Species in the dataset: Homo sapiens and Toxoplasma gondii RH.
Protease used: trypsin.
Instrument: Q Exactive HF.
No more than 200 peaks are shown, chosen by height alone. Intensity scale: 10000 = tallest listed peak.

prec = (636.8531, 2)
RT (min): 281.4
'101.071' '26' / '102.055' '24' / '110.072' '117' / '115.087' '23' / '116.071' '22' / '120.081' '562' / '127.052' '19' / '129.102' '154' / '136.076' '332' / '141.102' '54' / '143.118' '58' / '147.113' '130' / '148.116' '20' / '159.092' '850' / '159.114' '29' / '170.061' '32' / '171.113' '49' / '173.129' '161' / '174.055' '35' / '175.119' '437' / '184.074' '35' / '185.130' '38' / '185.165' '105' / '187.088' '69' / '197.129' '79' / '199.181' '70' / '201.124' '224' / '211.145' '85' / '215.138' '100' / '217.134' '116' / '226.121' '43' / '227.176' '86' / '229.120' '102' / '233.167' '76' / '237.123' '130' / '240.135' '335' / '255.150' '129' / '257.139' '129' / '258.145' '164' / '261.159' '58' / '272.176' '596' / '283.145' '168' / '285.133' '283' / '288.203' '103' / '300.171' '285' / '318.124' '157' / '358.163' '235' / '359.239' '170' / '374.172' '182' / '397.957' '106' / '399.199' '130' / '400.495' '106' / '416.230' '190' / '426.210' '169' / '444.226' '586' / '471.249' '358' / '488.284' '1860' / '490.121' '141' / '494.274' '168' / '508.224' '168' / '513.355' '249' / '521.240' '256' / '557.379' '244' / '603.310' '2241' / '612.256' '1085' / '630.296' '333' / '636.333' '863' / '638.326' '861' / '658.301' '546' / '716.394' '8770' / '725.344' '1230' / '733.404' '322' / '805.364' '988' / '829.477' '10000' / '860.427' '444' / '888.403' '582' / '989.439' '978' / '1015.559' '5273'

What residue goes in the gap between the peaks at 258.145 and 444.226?
Subtraction gives 186.081, which matches the residue mass of tryptophan (W) (186.079).

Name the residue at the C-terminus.
The residue is arginine (R).

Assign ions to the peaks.
175.119 y1; 359.239 y3; 488.284 y4; 603.310 y5; 716.394 y6; 829.477 y7; 1015.559 y8; 258.145 b3; 444.226 b4; 127.052 b2-H2O; 240.135 b3-H2O; 426.210 b4-H2O; 416.230 a4; 173.129 int. SL-CO; 185.130 int. LA; 199.181 int. IL-CO; 201.124 int. SL; 227.176 int. IL; 229.120 int. LD; 272.176 int. LW-CO; 300.171 int. LW; 358.163 int. LDE; 471.249 int. ILDE; 102.055 imm(E); 159.092 imm(W)

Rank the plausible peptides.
{"GSLWILDELAR": "confident, 99%"}
Looks chimeric with: HFPFEFITYLNYC(cam)R (3+), giving 285.133 b2; 612.256 y4; 658.301 b5; 725.344 y5; 805.364 b6; 888.403 y6